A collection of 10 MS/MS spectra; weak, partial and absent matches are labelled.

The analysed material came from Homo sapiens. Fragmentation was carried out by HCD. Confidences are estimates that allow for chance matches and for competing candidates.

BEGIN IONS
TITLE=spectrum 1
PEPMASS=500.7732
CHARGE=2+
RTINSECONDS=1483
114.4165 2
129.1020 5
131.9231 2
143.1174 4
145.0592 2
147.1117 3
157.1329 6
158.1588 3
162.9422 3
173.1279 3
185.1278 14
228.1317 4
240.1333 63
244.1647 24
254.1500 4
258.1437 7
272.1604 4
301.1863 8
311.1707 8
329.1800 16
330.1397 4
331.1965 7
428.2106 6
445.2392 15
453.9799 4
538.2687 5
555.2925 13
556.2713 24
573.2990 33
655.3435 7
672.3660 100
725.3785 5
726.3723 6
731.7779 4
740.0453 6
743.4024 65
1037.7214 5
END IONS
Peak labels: 129.1020 is y1-H2O | 145.0592 is b2 | 147.1117 is y1 | 157.1329 is int LA-CO | 185.1278 is int LA | 228.1317 is int VQ | 240.1333 is b3-H2O | 244.1647 is y2 | 254.1500 is int SLA-H2O | 258.1437 is b3 | 272.1604 is int SLA | 301.1863 is a4 | 311.1707 is b4-H2O | 329.1800 is b4 | 330.1397 is int QNS | 331.1965 is y3 | 428.2106 is y4-NH3 | 445.2392 is y4 | 555.2925 is y5-H2O | 556.2713 is y5-NH3 | 573.2990 is y5 | 655.3435 is y6-NH3 | 672.3660 is y6 | 726.3723 is y7-NH3 | 743.4024 is y7
Candidates: {"GSLAVQNSPK": 0.99}
Protein match: Negative elongation factor E (NELFE, P18615)

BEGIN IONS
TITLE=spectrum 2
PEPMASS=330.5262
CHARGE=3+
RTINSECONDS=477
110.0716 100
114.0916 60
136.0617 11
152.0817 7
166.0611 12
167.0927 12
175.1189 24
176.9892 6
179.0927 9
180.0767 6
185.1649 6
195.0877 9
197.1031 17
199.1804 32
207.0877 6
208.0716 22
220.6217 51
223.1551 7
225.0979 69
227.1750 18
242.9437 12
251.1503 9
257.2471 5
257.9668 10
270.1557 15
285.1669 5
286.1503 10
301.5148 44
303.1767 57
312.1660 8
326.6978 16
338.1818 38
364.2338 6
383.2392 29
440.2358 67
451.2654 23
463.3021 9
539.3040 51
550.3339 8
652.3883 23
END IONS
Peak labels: 110.0716 is imm(H) | 175.1189 is y1 | 197.1031 is a2 | 199.1804 is int LI-CO | 207.0877 is b2-H2O | 220.6217 is y3 2+ | 223.1551 is int HL-CO | 225.0979 is b2 | 227.1750 is int LI | 251.1503 is int HL | 270.1557 is y4 2+ | 285.1669 is y2-H2O | 286.1503 is y2-NH3 | 301.5148 is y7 3+ | 303.1767 is y2 | 326.6978 is y5 2+ | 338.1818 is b3 | 364.2338 is int HLI | 383.2392 is y6 2+ | 440.2358 is y3 | 451.2654 is b4 | 463.3021 is int HLIV | 539.3040 is y4 | 550.3339 is b5 | 652.3883 is y5
Candidates: {"SHLIVHQR": 0.80, "SHLLVHQR": 0.15}

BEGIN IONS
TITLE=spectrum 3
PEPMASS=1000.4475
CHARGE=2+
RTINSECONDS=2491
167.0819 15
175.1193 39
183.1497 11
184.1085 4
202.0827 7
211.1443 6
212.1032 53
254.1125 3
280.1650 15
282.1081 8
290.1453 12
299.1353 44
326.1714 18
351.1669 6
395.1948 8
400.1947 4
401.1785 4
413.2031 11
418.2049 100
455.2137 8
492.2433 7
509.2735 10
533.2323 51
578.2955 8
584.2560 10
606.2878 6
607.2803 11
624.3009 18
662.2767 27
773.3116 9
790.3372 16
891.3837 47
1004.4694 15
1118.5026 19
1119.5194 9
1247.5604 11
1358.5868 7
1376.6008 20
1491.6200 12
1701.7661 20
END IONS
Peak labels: 175.1193 is y1 | 183.1497 is int PL-CO | 184.1085 is a2 | 202.0827 is int NS | 211.1443 is int PL | 212.1032 is b2 | 282.1081 is b3-NH3 | 290.1453 is y2 | 299.1353 is b3 | 326.1714 is int PLD | 400.1947 is y3-H2O | 401.1785 is y3-NH3 | 413.2031 is int SPLD | 418.2049 is y3 | 455.2137 is int PLDE | 492.2433 is b5-NH3 | 509.2735 is b5 | 533.2323 is y4 | 584.2560 is int PLDEE | 606.2878 is b6-H2O | 607.2803 is b6-NH3 | 624.3009 is b6 | 662.2767 is y5 | 773.3116 is y6-NH3 | 790.3372 is y6 | 891.3837 is y7 | 1004.4694 is y8 | 1118.5026 is y9 | 1247.5604 is y10 | 1358.5868 is y11-H2O | 1376.6008 is y11 | 1491.6200 is y12 | 1701.7661 is y14
Candidates: {"PNSPLDEENLTQEN[Deamidated]QDR": 0.95, "PNSPLDEENLTQENQ[Deamidated]DR": 0.05}
Protein match: Alpha-1-antichymotrypsin (SERPINA3, P01011)

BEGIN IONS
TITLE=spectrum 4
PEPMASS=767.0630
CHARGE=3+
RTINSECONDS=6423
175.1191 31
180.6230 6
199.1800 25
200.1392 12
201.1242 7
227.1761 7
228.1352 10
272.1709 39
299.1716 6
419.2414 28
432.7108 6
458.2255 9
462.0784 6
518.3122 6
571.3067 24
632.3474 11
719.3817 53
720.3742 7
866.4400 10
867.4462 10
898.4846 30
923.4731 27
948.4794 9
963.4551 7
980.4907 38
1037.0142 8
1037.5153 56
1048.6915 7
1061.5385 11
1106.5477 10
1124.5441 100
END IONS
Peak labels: 175.1191 is y1 | 199.1800 is a2 | 201.1242 is int IS | 227.1761 is b2 | 272.1709 is y2 | 419.2414 is y3 | 458.2255 is int ITNE | 518.3122 is y4 | 571.3067 is b5 | 632.3474 is y5 | 719.3817 is y6 | 866.4400 is y7 | 867.4462 is y7 M+1 | 898.4846 is b8 | 923.4731 is y8 | 963.4551 is y9-NH3 | 980.4907 is y9 | 1037.5153 is y10 | 1061.5385 is b9 | 1106.5477 is y11-H2O | 1124.5441 is y11
Candidates: {"LITNEIVDYISGGGFSNVFPR at M+1": 0.90}
Protein match: Tripeptidyl-peptidase 1 (TPP1, O14773)

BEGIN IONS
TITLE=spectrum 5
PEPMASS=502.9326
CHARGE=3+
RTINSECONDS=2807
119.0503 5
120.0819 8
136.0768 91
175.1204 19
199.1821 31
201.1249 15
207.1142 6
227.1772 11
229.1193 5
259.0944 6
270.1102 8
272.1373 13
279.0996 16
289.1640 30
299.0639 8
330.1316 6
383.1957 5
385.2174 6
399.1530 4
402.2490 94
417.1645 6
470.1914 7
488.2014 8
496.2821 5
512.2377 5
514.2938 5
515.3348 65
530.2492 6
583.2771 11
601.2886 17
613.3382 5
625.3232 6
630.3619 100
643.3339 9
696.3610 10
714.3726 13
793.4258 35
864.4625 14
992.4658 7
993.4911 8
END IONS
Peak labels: 136.0768 is imm(Y) | 175.1204 is y1 | 199.1821 is a2 | 201.1249 is int DI-CO | 227.1772 is b2 | 229.1193 is int DI | 259.0944 is int EE | 272.1373 is y2-NH3 | 279.0996 is int YD | 289.1640 is y2 | 330.1316 is int EEA | 402.2490 is y3 | 417.1645 is int GTEE | 496.2821 is b5-H2O | 514.2938 is b5 | 515.3348 is y4 | 613.3382 is y5-NH3 | 625.3232 is b6-H2O | 630.3619 is y5 | 643.3339 is b6 | 696.3610 is b7-H2O | 714.3726 is b7 | 793.4258 is y6 | 864.4625 is y7 | 992.4658 is b9
Candidates: {"IIGTEEAYDIINR": 0.99}
Protein match: Protein farnesyltransferase subunit beta (FNTB, P49356)

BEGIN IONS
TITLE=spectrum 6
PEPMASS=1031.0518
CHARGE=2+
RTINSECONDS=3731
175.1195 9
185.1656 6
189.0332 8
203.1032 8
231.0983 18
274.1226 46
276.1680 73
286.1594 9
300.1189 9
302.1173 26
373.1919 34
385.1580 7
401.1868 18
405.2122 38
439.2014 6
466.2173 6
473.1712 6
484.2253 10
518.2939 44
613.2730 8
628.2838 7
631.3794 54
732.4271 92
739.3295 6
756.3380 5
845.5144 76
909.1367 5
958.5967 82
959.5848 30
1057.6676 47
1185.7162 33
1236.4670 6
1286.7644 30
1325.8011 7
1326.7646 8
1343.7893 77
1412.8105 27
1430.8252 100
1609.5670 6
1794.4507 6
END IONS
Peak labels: 175.1195 is y1 | 231.0983 is a2 | 274.1226 is int C[Carbamidomethyl]L | 276.1680 is y2 | 373.1919 is int C[Carbamidomethyl]LV | 405.2122 is y3 | 518.2939 is y4 | 613.2730 is b5-H2O | 631.3794 is y5 | 732.4271 is y6 | 845.5144 is y7 | 958.5967 is y8 | 1057.6676 is y9 | 1185.7162 is y10 | 1286.7644 is y11 | 1326.7646 is y12-NH3 | 1343.7893 is y12 | 1412.8105 is y13-H2O | 1430.8252 is y13
Candidates: {"[Acetyl]-ESC[Carbamidomethyl]LVSGTQVLLTLLETR": 0.99}
Protein match: Serine/threonine-protein phosphatase 6 regulatory subunit 2 (PPP6R2, O75170)

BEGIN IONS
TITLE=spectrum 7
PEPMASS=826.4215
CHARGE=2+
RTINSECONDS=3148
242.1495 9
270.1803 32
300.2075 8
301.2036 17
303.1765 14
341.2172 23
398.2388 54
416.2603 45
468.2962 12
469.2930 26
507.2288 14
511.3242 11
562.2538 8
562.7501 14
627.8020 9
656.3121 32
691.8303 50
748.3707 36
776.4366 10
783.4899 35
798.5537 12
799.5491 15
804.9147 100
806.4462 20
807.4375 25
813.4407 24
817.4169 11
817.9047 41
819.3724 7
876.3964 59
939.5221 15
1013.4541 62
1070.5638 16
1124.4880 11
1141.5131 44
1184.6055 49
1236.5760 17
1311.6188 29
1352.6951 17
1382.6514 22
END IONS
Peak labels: 242.1495 is int IQ | 270.1803 is b2 | 303.1765 is y3 | 341.2172 is b3 | 398.2388 is b4 | 416.2603 is y4 | 507.2288 is y9 2+ | 511.3242 is b5 | 562.2538 is y10-H2O 2+ | 562.7501 is y10-NH3 2+ | 627.8020 is y11 2+ | 656.3121 is y12 2+ | 691.8303 is y13 2+ | 748.3707 is y14 2+ | 776.4366 is b7 | 817.4169 is precursor-H2O 2+ | 817.9047 is precursor-NH3 2+ | 819.3724 is y7 | 876.3964 is y8 | 1013.4541 is y9 | 1124.4880 is y10-NH3 | 1141.5131 is y10 | 1236.5760 is b11 | 1311.6188 is y12 | 1382.6514 is y13
Candidates: {"[Carbamyl]-LIAGIQHGC[Carbamidomethyl]QDIGAR": 0.99}
Protein match: Inosine-5'-monophosphate dehydrogenase 1 (IMPDH1, P20839)

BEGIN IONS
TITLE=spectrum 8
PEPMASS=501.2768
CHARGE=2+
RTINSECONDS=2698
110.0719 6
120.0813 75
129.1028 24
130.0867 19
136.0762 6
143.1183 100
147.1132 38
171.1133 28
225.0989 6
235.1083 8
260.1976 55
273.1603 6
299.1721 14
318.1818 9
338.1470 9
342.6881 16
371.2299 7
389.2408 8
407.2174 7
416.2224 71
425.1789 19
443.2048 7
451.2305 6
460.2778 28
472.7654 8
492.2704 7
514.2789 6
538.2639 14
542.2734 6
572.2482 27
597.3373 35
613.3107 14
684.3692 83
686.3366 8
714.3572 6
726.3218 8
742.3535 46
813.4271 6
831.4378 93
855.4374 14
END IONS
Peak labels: 110.0719 is imm(H) | 120.0813 is imm(F) | 129.1028 is y1-H2O | 130.0867 is y1-NH3 | 143.1183 is a2 | 147.1132 is y1 | 171.1133 is b2 | 225.0989 is int SH | 235.1083 is int FS | 260.1976 is y2 | 299.1721 is y5 2+ | 318.1818 is b3 | 338.1470 is int HAE | 342.6881 is y6 2+ | 371.2299 is y3-H2O | 389.2408 is y3 | 407.2174 is y7-H2O 2+ | 416.2224 is y7 2+ | 425.1789 is int SHAE | 443.2048 is int FSHA | 451.2305 is int HAEI | 460.2778 is y4 | 472.7654 is y8 2+ | 492.2704 is precursor-H2O 2+ | 514.2789 is a5 | 542.2734 is b5 | 597.3373 is y5 | 613.3107 is b6 | 684.3692 is y6 | 714.3572 is a7 | 742.3535 is b7 | 813.4271 is y7-H2O | 831.4378 is y7 | 855.4374 is b8
Candidates: {"GLFSHAEIK": 0.99}
Protein match: U3 small nucleolar RNA-associated protein 6 homolog (UTP6, Q9NYH9)

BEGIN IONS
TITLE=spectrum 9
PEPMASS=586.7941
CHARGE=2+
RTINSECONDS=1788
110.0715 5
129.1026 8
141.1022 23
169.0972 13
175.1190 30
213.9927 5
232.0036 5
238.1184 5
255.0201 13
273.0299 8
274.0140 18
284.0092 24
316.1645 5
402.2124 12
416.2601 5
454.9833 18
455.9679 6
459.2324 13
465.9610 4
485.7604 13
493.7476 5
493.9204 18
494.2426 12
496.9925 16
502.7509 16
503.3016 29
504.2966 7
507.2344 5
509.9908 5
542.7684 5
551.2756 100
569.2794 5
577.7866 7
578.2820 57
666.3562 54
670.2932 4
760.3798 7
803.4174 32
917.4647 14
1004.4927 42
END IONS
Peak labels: 110.0715 is imm(H) | 141.1022 is a2 | 169.0972 is b2 | 175.1190 is y1 | 238.1184 is b3-H2O | 402.2124 is y6 2+ | 416.2601 is y3 | 459.2324 is y7 2+ | 493.7476 is y8-H2O 2+ | 494.2426 is y8-NH3 2+ | 502.7509 is y8 2+ | 503.3016 is y4 | 507.2344 is b5 | 542.7684 is y9-NH3 2+ | 551.2756 is y9 2+ | 577.7866 is precursor-H2O 2+ | 578.2820 is precursor-NH3 2+ | 666.3562 is y5 | 670.2932 is b6 | 803.4174 is y6 | 917.4647 is y7 | 1004.4927 is y8
Candidates: {"APSNHYSLQR": 0.99}
Protein match: 2-hydroxyacylsphingosine 1-beta-galactosyltransferase (UGT8, Q16880)

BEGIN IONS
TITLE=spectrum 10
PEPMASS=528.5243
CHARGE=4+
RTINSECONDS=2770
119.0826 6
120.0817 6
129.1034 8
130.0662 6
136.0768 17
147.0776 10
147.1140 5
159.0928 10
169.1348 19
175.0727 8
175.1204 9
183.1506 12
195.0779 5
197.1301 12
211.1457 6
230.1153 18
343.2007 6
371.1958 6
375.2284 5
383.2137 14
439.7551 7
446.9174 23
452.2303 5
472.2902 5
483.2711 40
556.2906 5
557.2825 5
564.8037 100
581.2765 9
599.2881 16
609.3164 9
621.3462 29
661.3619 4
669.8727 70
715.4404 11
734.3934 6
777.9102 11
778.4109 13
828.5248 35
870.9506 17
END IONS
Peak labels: 136.0768 is imm(Y) | 147.0776 is a2 | 159.0928 is imm(W) | 169.1348 is int PV-CO | 175.0727 is b2 | 175.1204 is y1 | 183.1506 is int PL-CO | 197.1301 is int PV | 211.1457 is int PL | 343.2007 is a4 | 371.1958 is b4 | 383.2137 is y3 | 439.7551 is y7 2+ | 446.9174 is y11 3+ | 483.2711 is y8 2+ | 556.2906 is y9-NH3 2+ | 564.8037 is y9 2+ | 599.2881 is int PVWSE | 609.3164 is y5 | 621.3462 is y10 2+ | 661.3619 is y11-NH3 2+ | 669.8727 is y11 2+ | 734.3934 is y12 2+ | 777.9102 is y13 2+ | 778.4109 is y13 2+ M+1 | 870.9506 is y14 2+
Candidates: {"SSPVWSEPLYSLRPEHAR": 0.99}
Protein match: Protein farnesyltransferase subunit beta (FNTB, P49356)